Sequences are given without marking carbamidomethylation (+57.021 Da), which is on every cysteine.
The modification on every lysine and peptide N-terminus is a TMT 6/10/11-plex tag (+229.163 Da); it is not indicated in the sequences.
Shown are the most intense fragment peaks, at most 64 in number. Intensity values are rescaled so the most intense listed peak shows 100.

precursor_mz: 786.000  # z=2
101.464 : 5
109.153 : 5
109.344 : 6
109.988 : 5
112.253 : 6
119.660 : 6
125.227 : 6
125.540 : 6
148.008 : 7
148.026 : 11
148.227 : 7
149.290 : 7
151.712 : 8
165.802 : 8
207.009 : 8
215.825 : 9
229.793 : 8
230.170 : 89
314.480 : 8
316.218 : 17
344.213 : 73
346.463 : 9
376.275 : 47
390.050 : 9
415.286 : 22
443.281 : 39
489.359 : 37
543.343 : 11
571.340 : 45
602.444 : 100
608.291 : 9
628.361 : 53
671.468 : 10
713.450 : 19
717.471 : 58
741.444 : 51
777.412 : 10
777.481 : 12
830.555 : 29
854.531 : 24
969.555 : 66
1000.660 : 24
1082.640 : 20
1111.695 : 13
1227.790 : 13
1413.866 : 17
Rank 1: NVQGIIDILK
Estimated probability: 99%
Elemental formula: C66[13C]8H129N15[15N]2O19; Matched intensity: 82%; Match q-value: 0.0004; Taxon: Mus musculus; Precursor neutral mass: 1569.985 Da
Labelled peaks:
602.444: y3
230.170: cleaved tag
344.213: b1
969.555: b7
717.471: y4
628.361: b4
741.444: b5
376.275: y1
571.340: b3
443.281: b2
489.359: y2
830.555: y5
854.531: b6
1000.660: y7
415.286: a2
1082.640: b8
713.450: a5
316.218: a1
1111.695: y8-NH3
1227.790: y9
777.481: parent-NH3^2+
543.343: a3

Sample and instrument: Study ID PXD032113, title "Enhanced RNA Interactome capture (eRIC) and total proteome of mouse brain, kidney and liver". Taxon: Mus musculus. Conditions of this sample: strain: C57BL/6J; genotype: wild type. The sample was digested using trypsin. Instrument = Orbitrap Fusion Lumos.